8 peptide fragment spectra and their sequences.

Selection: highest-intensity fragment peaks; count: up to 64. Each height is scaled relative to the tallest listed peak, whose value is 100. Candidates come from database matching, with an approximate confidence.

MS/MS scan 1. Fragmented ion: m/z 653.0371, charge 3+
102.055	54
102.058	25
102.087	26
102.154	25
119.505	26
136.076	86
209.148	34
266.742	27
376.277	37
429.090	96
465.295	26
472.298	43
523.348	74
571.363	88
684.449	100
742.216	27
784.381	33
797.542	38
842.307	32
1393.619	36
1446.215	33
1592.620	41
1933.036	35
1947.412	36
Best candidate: (+229.16)-LEVIIEESYEFK(+229.16) (very strong, 99%)
Peaks accounted for: y(1) (376.277); y(2) (523.348); b(2) (472.298); b(3) (571.363); b(4) (684.449); b(5) (797.542); imm E (102.055); imm Y (136.076)

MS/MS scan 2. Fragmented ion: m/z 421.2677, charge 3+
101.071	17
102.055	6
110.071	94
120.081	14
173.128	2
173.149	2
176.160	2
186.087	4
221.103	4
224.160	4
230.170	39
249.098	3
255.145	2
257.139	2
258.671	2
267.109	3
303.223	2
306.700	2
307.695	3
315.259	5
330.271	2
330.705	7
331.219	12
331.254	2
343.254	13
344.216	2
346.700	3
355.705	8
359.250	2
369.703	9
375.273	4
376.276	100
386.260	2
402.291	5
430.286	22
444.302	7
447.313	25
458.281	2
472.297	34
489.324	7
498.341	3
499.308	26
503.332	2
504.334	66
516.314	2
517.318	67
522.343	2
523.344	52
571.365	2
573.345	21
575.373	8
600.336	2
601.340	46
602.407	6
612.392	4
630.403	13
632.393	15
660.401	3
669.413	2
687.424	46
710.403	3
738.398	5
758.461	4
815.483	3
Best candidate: (+229.16)-TVSLGAGAK(+229.16) (very strong, 99%)
Peaks accounted for: y(1) (376.276); y(2) (447.313); y(2)++ (224.160); y(3) (504.334); y(4) (575.373); y(5) (632.393); b(1) (331.219); b(2) (430.286); b(3) (517.318); b(4) (630.403); b(5) (687.424); b(6) (758.461); b(7) (815.483); y(1)-NH3 (359.250); b(3)-H2O (499.308); b(4)-H2O (612.392); b(5)-H2O (669.413); a(1) (303.223); a(2) (402.291); a(3) (489.324); a(4) (602.407); GAG internal (186.087); tag ion (230.170)

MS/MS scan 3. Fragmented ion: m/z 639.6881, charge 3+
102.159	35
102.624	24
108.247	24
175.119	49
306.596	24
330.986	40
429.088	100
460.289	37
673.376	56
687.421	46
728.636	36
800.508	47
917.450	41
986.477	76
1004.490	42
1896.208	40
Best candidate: (+229.16)-GLGTDEDSILNLLTAR (strong, 90%)
Peaks accounted for: y(1) (175.119); y(4) (460.289); y(6) (687.421); y(7) (800.508); b(5) (673.376); b(7) (917.450); b(8) (1004.490); b(8)-H2O (986.477)

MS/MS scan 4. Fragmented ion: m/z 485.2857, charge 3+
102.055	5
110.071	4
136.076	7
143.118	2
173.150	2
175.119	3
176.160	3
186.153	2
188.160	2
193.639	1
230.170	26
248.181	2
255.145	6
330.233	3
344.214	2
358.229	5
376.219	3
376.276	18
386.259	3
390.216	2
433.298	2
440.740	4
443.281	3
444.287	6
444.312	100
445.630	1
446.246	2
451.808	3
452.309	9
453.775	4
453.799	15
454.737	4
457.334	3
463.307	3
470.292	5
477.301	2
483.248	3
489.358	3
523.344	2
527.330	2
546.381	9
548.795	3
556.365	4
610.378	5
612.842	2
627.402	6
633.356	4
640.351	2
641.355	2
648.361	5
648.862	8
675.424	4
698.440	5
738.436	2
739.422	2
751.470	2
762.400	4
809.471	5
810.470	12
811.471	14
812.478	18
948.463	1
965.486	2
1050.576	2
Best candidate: (+229.16)-RTYEEGLK(+229.16) (very strong, 99%)
Peaks accounted for: y(1) (376.276); y(2) (489.358); y(3) (546.381); y(4) (675.424); b(1)++ (193.639); b(4)++ (390.216); b(5)++ (454.737); b(6) (965.486); b(6)++ (483.248); y(7)-H2O (1050.576); b(2)-NH3 (470.292); b(3)-NH3 (633.356); b(4)-NH3 (762.400); b(6)-NH3 (948.463); imm E (102.055); imm Y (136.076); tag ion (230.170)

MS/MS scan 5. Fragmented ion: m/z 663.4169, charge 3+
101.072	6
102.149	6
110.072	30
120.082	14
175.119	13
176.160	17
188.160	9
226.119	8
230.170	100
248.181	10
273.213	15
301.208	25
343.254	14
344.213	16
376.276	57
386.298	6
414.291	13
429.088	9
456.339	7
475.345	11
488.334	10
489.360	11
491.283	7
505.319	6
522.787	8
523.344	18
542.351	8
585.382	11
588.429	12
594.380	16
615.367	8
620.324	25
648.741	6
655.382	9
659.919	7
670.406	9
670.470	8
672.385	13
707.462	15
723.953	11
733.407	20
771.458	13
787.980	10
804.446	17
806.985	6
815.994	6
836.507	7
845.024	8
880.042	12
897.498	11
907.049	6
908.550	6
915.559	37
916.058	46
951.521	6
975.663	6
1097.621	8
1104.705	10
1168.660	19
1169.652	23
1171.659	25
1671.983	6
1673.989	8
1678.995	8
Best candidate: (+229.16)-ALQQTLEELK(+229.16)K(+229.16) (very strong, 98%)
Peaks accounted for: y(1) (376.276); y(4) (975.663); y(4)++ (488.334); y(5) (1104.705); y(7)++ (659.919); y(8)++ (723.953); y(9)++ (787.980); b(1) (301.208); b(2) (414.291); b(3) (542.351); b(4) (670.406); b(5) (771.458); b(10)++ (806.985); a(1) (273.213); a(2) (386.298); imm Q (101.072); tag ion (230.170)

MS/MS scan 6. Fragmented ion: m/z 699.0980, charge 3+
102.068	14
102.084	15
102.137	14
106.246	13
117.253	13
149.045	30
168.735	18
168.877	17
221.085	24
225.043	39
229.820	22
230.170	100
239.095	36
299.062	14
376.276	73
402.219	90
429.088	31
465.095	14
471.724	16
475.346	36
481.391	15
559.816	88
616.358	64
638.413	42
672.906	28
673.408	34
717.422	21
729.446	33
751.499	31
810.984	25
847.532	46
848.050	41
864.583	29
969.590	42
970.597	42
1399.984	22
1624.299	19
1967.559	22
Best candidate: (+229.16)-GDPFK(+229.16)DIILYVK(+229.16) (very strong, 99%)
Peaks accounted for: y(1) (376.276); y(2) (475.346); y(3) (638.413); y(4) (751.499); y(5) (864.583); y(10)++ (847.532); b(2) (402.219); b(6)++ (559.816); b(7)++ (616.358); b(8)++ (672.906); b(9)++ (729.446); b(10)++ (810.984); DPFK(+229.16) internal (717.422); tag ion (230.170); b(8)++ isotope (673.408)

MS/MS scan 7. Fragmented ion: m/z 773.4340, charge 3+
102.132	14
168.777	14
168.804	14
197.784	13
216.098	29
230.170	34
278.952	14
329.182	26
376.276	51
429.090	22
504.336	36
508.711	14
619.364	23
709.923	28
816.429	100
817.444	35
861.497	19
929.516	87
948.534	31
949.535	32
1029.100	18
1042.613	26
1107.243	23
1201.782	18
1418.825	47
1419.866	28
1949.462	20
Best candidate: (+229.16)-AELGTDLLSQLSLEDQK(+229.16) (very strong, 99%)
Peaks accounted for: y(1) (376.276); y(2) (504.336); y(3) (619.364); y(5) (861.497); y(6) (948.534); b(6) (816.429); b(7) (929.516); b(8) (1042.613); SQ internal (216.098); LSQ internal (329.182); tag ion (230.170); y(6) isotope (949.535)

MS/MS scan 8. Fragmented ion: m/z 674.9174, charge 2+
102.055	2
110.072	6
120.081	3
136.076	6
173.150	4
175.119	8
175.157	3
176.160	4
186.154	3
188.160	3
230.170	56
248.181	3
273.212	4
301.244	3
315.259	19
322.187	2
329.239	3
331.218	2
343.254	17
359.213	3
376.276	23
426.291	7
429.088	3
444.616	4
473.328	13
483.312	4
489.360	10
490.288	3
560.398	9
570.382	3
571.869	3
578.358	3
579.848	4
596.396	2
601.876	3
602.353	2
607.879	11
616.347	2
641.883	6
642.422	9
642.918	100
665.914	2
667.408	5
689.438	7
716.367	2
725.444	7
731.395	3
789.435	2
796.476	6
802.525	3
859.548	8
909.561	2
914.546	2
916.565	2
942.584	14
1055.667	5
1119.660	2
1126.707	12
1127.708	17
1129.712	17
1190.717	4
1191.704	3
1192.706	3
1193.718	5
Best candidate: (+229.16)-LM(+15.99)GLEALK(+229.16) (very strong, 99%)
Peaks accounted for: y(1) (376.276); y(2) (489.360); y(3) (560.398); y(4) (689.438); y(5) (802.525); y(6) (859.548); b(1) (343.254); b(2) (490.288); b(5) (789.435); y(7)-CH4SO (942.584); b(2)-CH4SO (426.291); b(3)-CH4SO (483.312); b(4)-CH4SO (596.396); b(5)-CH4SO (725.444); b(6)-CH4SO (796.476); b(7)-CH4SO (909.561); a(1) (315.259); p-CH4SO++ (642.918); p-H2O++ (665.914); imm E (102.055); tag ion (230.170)

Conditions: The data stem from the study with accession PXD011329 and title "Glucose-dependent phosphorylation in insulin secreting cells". The sample derives from Rattus norvegicus. RIPA lysis, TCEP reduction, iodoacetamide alkylation, methanol/chloroform precipitation, trypsin/LysC digestion, TMT10plex labelling and pooling, TiO2 phosphopeptide enrichment; nano RP-LC MS/MS on an LTQ Orbitrap Elite with C18 PepMap columns. Digested with trypsin. MS/MS acquired on LTQ Orbitrap Elite.